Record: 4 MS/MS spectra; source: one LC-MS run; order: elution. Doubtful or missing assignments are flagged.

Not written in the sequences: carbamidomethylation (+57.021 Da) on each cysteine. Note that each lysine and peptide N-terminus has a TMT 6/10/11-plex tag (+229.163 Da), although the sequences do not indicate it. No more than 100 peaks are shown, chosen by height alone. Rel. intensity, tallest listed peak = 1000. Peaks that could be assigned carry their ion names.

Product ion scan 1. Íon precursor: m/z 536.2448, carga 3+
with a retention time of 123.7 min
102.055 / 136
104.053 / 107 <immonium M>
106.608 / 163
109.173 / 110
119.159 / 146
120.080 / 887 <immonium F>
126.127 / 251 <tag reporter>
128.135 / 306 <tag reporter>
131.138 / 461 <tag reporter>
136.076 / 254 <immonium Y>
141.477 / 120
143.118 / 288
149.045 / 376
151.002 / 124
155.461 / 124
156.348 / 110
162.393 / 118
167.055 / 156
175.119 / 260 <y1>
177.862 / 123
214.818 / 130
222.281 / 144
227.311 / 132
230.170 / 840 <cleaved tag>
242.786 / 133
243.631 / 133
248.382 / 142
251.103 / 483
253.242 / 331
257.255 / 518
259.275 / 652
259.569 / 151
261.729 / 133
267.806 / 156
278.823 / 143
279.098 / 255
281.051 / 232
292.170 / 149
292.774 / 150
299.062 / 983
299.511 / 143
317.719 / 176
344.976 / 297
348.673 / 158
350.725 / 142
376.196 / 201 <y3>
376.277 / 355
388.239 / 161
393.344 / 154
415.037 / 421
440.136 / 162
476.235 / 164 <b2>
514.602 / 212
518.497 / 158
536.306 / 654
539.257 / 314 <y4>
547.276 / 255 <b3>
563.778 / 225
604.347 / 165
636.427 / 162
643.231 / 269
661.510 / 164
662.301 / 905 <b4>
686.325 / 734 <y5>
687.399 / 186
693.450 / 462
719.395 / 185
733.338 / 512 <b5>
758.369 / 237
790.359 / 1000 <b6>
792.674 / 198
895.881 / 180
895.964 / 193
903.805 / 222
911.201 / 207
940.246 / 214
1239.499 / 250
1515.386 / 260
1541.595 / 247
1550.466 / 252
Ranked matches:
* DMADAGMFYSNR (99%)
Modified residues: only the fixed ones | Calculated mass: 1605.7119 Da | Precursor mass error: +0.4 ppm | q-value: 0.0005

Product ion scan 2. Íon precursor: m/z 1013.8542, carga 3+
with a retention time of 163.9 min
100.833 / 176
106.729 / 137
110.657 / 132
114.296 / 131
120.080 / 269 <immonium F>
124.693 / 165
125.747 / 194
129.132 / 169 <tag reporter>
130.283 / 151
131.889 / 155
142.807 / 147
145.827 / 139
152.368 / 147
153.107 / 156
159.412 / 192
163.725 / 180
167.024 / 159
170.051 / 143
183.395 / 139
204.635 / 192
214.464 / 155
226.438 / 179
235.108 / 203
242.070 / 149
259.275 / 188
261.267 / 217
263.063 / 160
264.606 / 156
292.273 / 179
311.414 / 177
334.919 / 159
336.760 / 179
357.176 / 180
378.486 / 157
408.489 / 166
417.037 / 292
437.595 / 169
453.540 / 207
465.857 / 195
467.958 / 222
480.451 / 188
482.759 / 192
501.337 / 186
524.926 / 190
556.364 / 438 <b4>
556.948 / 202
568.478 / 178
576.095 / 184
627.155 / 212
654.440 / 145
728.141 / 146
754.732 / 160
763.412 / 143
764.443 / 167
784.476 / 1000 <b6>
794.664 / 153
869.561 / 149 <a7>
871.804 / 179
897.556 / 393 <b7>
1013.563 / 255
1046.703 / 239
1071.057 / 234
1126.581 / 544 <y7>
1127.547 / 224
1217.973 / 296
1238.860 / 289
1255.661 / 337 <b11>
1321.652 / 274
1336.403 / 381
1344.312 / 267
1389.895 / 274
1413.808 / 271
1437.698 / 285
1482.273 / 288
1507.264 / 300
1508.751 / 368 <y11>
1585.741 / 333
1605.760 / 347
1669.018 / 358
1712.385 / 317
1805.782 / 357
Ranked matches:
* GVVAIDIAGDDFEPGVEPNECLHK (90%)
Modified residues: only the fixed ones | Calculated mass: 3038.5425 Da | Precursor mass error: -0.6 ppm | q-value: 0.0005

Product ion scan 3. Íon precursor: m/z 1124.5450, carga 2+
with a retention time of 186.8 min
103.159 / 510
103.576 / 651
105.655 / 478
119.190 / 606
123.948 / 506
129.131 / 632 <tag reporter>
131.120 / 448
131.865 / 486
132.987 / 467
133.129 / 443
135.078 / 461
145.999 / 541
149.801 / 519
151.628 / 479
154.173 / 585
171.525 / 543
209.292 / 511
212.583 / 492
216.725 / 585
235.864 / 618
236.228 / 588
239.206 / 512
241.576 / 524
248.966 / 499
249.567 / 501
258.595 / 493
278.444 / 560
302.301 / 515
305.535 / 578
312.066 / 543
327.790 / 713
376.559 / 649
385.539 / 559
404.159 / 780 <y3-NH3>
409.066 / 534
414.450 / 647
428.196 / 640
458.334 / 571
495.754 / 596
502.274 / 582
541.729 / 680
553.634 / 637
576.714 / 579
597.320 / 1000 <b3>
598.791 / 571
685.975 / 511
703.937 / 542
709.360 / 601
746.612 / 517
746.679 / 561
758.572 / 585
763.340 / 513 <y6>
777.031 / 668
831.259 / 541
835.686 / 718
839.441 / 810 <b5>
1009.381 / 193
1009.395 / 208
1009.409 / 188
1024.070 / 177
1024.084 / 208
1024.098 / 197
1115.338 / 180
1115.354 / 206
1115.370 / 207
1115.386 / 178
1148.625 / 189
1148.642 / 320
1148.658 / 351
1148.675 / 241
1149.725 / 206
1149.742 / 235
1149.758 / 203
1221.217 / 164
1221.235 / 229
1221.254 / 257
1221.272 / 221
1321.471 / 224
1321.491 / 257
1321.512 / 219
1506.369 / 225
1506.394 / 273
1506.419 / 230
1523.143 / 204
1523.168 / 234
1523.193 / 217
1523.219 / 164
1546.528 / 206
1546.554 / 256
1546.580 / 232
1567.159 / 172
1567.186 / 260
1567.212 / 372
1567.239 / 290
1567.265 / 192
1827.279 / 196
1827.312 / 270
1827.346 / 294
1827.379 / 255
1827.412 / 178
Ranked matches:
* GYFIEPTVFSDVNEDMR (60%)

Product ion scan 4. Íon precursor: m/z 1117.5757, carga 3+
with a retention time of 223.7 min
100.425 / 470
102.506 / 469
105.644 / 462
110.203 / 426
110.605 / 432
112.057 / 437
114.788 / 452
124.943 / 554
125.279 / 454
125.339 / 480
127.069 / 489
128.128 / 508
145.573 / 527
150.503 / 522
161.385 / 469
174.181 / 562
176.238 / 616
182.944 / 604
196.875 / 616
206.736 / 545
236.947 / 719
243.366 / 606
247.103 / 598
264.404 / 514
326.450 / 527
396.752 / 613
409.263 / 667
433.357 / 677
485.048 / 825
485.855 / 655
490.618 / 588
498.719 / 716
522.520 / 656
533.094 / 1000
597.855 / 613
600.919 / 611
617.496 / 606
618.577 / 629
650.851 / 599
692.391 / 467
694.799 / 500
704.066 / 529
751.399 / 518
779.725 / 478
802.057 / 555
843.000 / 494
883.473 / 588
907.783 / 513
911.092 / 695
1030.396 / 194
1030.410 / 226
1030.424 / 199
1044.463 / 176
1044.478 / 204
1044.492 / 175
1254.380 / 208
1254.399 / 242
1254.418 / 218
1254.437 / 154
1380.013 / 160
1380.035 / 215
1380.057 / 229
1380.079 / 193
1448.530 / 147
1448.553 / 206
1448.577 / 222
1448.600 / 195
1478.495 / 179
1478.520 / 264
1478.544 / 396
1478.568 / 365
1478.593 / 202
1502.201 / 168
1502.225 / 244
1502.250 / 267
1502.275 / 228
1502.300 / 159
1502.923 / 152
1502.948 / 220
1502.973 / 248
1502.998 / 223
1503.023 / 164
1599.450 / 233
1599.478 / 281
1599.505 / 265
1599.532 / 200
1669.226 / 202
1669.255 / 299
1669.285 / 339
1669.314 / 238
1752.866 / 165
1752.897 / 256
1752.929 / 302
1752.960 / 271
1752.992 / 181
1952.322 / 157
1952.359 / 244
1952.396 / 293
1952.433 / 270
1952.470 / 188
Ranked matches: unassigned

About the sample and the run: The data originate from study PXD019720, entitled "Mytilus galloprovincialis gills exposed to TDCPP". The sample was prepared from Mytilus galloprovincialis. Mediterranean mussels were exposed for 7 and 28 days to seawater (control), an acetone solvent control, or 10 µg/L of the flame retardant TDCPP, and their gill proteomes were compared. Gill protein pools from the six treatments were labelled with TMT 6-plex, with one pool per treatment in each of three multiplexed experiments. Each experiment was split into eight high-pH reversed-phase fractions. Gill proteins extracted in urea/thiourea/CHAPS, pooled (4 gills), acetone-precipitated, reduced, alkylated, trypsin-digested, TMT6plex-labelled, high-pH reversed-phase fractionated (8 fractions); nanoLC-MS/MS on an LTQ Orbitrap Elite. Sample details: run type: fraction series; material: gills; mixed conditions: control, solvent control (acetone) and TDCPP 10 µg/L at 7 and 28 days; extract: high pH reversed-phase peptide fraction; fraction: fraction 3. Enzyme: trypsin. Measured on LTQ Orbitrap Elite.